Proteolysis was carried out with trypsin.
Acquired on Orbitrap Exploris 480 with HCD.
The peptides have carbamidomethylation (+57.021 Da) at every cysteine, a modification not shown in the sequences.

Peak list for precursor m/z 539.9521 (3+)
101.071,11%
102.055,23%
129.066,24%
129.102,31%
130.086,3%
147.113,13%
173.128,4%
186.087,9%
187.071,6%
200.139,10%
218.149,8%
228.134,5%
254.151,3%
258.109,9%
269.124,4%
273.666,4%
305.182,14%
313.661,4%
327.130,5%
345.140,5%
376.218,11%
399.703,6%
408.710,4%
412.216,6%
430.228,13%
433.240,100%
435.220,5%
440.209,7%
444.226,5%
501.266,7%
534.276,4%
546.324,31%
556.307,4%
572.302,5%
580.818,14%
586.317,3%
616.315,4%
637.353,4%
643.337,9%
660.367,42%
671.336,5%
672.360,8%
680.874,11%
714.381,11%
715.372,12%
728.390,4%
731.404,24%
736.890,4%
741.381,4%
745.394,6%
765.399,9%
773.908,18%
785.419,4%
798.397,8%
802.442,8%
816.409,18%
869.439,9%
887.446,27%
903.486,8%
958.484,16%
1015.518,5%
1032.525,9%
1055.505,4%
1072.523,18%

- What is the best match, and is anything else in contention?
  AGESIKETAANIGASAK
Probability correct: 0.99

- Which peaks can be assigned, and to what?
  y5: 433.240
y7: 660.367
y1-18: 129.102
y6: 546.324
b9: 887.446
b2: 129.066
y8: 731.404
imm. E: 102.055
b11: 1072.523
y16(2+): 773.908
b8: 816.409
b10: 958.484
y12(2+): 580.818
y3: 305.182
int KETA: 430.228
y1: 147.113
y4: 376.218
a2: 101.071
y14(2+): 680.874
y8-17: 714.381
y2-18: 200.139
y7-17: 643.337
y11: 1032.525
int AN: 186.087
b9-18: 869.439
y16-17(2+): 765.399
b3: 258.109
y2: 218.149
b8-18: 798.397
y9: 802.442
y10: 903.486
y14-17(2+): 672.360
b5-18: 440.209
int GE: 187.071
y15(2+): 745.394
b8-18(2+): 399.703
y12-17(2+): 572.302
b9-18(2+): 435.220
b4: 345.140
int NI: 228.134
b9(2+): 444.226
b4-18: 327.130
b8(2+): 408.710
y15-17(2+): 736.890
y6(2+): 273.666
b11-17: 1055.505
y13(2+): 637.353
y9-17: 785.419
parent-17(3+): 534.276
b6: 586.317
y1-17: 130.086

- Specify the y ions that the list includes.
  y1, y2, y3, y4, y5, y6, y7, y8, y9, y10, y11, y12, y13, y14, y15 and y16.